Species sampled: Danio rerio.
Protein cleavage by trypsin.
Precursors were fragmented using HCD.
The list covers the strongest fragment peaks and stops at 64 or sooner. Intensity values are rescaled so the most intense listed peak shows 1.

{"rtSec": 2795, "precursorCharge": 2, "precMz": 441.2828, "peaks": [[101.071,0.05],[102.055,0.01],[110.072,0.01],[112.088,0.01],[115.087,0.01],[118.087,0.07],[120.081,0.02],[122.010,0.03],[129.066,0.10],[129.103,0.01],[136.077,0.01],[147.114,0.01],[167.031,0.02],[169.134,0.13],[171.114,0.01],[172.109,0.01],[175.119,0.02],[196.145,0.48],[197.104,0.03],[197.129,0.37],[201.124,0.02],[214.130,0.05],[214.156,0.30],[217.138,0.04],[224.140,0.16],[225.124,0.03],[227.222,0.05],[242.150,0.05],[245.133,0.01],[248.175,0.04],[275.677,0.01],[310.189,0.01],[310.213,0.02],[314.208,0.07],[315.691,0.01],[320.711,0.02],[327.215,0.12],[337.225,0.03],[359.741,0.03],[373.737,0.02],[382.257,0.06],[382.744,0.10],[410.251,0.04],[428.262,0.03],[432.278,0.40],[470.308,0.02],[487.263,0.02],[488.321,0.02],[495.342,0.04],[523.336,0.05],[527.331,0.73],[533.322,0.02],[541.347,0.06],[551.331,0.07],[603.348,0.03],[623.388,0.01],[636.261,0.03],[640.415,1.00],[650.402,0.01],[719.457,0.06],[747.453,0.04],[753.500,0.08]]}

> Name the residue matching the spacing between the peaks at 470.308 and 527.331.
A residue mass of 57.021, that of glycine (G), matches the observed gap of 57.023.

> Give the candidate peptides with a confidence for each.
QIIGRPVV
Posterior probability: 99%

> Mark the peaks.
101.071 is a1, 112.088 is immonium R-NH3, 118.087 is y1, 169.134 is int PV-CO, 171.114 is int IG, 197.129 is int PV, 214.130 is int GR, 214.156 is a2, 224.140 is b2-H2O, 225.124 is b2-NH3, 242.150 is b2, 275.677 is b5-H2O++, 314.208 is y3, 320.711 is y6++, 327.215 is int IGR, 337.225 is b3-H2O, 373.737 is b7-H2O++, 382.744 is b7++, 410.251 is int GRPV, 432.278 is prec-H2O++, 470.308 is y4, 527.331 is y5, 551.331 is b5-NH3, 623.388 is y6-NH3, 640.415 is y6, 747.453 is b7-NH3, 753.500 is y7